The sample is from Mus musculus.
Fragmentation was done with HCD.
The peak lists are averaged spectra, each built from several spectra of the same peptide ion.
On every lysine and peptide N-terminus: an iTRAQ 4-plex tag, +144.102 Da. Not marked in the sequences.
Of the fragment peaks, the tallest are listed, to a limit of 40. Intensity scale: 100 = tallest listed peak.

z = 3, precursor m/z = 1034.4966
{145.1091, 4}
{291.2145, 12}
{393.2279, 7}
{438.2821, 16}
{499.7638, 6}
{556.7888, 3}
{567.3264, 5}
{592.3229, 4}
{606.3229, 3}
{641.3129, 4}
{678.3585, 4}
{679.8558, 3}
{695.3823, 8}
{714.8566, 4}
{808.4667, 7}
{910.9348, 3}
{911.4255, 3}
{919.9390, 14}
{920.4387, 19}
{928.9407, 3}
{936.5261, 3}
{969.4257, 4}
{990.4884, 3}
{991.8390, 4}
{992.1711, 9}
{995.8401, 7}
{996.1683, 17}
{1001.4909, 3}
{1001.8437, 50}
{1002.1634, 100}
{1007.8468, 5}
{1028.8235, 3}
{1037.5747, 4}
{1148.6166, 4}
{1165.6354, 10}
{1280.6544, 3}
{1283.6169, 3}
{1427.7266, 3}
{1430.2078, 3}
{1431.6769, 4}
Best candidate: RRAGAEGSS(+79.97)NVFSMFDQTQIQEFK
Estimated confidence: more likely than not
Close rivals: RRAGAEGS(+79.97)SNVFSMFDQTQIQEFK (less likely)
Localization is not certain.
Protein match: Myosin regulatory light chain 11 (Myl11, P97457)
Fragment ions, taking the likeliest candidate:
{145.1091, 4} = intact tag
{291.2145, 12} = y_1
{393.2279, 7} = b_6^2
{438.2821, 16} = y_2
{499.7638, 6} = b_9-98^2
{556.7888, 3} = b_10-98^2
{567.3264, 5} = y_3
{592.3229, 4} = n/a
{606.3229, 3} = b_11-98^2
{641.3129, 4} = n/a
{678.3585, 4} = y_4-17
{679.8558, 3} = b_12-98^2
{695.3823, 8} = y_4
{714.8566, 4} = n/a
{808.4667, 7} = y_5
{910.9348, 3} = n/a
{911.4255, 3} = n/a
{919.9390, 14} = b_16-98^2
{920.4387, 19} = b_16-98^2+i
{928.9407, 3} = n/a
{936.5261, 3} = y_6
{969.4257, 4} = n/a
{990.4884, 3} = n/a
{991.8390, 4} = n/a
{992.1711, 9} = n/a
{995.8401, 7} = n/a
{996.1683, 17} = n/a
{1001.4909, 3} = n/a
{1001.8437, 50} = precursor-98^3
{1002.1634, 100} = precursor-98^3+i
{1007.8468, 5} = n/a
{1028.8235, 3} = precursor-17^3
{1037.5747, 4} = y_7
{1148.6166, 4} = n/a
{1165.6354, 10} = y_8
{1280.6544, 3} = y_9
{1283.6169, 3} = b_22-98^2
{1427.7266, 3} = y_10
{1430.2078, 3} = n/a
{1431.6769, 4} = n/a